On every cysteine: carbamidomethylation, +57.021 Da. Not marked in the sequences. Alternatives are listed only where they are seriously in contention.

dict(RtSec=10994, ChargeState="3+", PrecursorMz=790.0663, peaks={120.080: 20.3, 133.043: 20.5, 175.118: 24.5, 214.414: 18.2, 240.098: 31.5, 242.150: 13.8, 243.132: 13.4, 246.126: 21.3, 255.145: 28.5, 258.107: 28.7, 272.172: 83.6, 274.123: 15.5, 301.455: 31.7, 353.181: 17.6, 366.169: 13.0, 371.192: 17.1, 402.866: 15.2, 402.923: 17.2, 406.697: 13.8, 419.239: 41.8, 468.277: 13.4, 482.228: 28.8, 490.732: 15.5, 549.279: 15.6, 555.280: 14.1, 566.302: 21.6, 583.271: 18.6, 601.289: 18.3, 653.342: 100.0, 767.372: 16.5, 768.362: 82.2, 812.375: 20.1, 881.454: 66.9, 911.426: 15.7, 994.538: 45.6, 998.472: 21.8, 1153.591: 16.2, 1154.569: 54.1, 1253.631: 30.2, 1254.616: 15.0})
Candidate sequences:
1) EQLETQTVSVVCLLN(+0.98)SFFPR (99%)
PTMs: deamidation on N15
Formula: C105H166N26O34S
Monoisotopic mass: 2367.1780 Da
Precursor mass error: -0.4 ppm
Bond coverage: 13 of 19
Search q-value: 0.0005
Neutral mass: 2367.177 Da
Fragment matches: 175.118: y1 +R; 272.172: y2 +P; 419.239: y3 +F; 566.302: y4 +F; 653.342: y5 +S; 768.362: y6 +N(+0.98); 881.454: y7 +L; 994.538: y8 +L; 1154.569: y9 +C; 1253.631: y10 +V; 258.107: b2 +EQ; 371.192: b3 +L; 601.289: b5 +ET; 255.145: y2-NH3; 549.279: y4-NH3; 240.098: b2-H2O; 353.181: b3-H2O; 482.228: b4-H2O; 583.271: b5-H2O; 812.375: b7-H2O; 998.472: b9-H2O; 242.150: internal-QL; 243.132: internal-LE; 246.126: internal-CL-CO; 274.123: internal-CL; 120.080: Imm-F; 133.043: Imm-C(cam)

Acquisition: In terms of species, the sample is from Sus scrofa domesticus. Enzyme: trypsin. Instrument: Q Exactive HF (fragmentation by HCD).